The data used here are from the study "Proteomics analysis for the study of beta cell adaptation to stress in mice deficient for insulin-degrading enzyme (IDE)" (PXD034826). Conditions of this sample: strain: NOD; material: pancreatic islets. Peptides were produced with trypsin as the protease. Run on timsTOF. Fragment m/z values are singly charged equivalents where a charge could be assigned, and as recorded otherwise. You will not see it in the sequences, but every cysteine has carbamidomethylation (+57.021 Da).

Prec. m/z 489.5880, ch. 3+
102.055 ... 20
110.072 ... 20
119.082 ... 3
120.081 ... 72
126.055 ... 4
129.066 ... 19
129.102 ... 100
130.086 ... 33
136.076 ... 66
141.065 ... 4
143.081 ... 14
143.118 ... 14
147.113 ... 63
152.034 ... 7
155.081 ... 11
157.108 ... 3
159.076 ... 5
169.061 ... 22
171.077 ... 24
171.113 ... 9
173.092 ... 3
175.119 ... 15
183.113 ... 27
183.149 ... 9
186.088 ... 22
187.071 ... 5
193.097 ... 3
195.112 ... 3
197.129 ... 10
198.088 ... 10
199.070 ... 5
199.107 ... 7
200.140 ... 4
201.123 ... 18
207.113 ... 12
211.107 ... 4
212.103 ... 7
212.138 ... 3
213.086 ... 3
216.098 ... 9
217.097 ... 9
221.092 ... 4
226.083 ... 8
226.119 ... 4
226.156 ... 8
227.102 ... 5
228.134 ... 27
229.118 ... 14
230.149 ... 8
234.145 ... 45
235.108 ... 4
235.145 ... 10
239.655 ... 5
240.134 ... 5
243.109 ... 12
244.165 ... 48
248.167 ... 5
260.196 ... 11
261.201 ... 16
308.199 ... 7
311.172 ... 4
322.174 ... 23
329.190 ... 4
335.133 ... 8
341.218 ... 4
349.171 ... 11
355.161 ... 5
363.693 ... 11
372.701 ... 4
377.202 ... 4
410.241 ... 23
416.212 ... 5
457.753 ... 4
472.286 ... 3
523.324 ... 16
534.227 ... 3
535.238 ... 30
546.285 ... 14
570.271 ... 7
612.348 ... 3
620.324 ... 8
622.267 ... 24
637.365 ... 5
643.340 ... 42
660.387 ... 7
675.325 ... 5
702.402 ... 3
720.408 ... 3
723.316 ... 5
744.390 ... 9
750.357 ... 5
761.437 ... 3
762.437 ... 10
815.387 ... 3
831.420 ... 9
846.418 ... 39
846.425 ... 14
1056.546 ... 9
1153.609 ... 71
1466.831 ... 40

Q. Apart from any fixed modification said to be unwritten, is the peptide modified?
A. The answer is no.

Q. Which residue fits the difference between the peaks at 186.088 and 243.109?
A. Peak-to-peak difference 57.021; matches glycine (G), residue mass 57.021.

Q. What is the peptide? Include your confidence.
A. {"GQGAPPLPESEKEK": 0.99}

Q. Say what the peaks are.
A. 147.113 (y1), 620.324 (y5), 846.418 (y7), 1153.609 (y10), 186.088 (b2), 243.109 (b3), 129.102 (y1-H2O), 130.086 (y1-NH3), 169.061 (b2-NH3), 226.083 (b3-NH3), 102.055 (imm. E)